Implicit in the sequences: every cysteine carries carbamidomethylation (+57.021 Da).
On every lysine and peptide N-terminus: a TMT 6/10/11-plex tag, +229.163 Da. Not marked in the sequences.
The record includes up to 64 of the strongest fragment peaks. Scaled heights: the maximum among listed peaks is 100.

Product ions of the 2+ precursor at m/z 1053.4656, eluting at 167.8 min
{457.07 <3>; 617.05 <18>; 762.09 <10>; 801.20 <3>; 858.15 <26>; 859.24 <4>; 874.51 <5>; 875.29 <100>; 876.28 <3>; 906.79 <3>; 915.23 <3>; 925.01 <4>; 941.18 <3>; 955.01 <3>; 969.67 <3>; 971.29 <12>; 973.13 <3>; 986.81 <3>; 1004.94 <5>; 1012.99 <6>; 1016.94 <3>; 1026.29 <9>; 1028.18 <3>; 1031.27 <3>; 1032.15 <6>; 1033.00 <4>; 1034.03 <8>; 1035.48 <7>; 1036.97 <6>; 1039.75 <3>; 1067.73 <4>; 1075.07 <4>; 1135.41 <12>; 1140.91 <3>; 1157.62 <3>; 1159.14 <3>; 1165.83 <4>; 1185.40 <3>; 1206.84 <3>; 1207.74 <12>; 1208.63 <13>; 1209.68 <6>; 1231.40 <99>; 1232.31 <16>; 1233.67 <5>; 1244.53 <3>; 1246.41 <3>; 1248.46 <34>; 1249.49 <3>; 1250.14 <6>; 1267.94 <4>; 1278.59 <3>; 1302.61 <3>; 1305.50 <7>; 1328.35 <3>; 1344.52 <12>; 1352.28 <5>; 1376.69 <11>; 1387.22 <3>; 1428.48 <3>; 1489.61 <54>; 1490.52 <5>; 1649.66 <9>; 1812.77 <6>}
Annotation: 457.07 (y3); 617.05 (y4); 801.20 (y6); 858.15 (y7); 971.29 (y8); 1231.40 (y10); 1344.52 (y11); 762.09 (b5); 875.29 (b6); 1135.41 (b8); 1248.46 (b9); 1305.50 (b10); 1376.69 (b11); 1489.61 (b12); 1649.66 (b13); 1812.77 (b14); 859.24 (y7 iso1); 876.28 (b6 iso1); 1232.31 (y10 iso1); 1249.49 (b9 iso1); 1490.52 (b12 iso1)
Best candidate: ADDCALPYLGAICYCD 0.99
PTMs: only the fixed ones
Bond coverage: 9 of 15
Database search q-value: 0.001
Cleavage: one end was not made by the enzyme
Order not fixed by the main ion series: A1-A5, P7-Y8, C15-D16

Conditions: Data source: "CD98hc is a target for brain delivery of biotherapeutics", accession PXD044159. Sample origin: Homo sapiens. Proteins were cut into peptides with trypsin. For these measurements the instrument was Orbitrap Fusion and fragmentation was done by CID. Fragment tolerance: 0.5 m/z.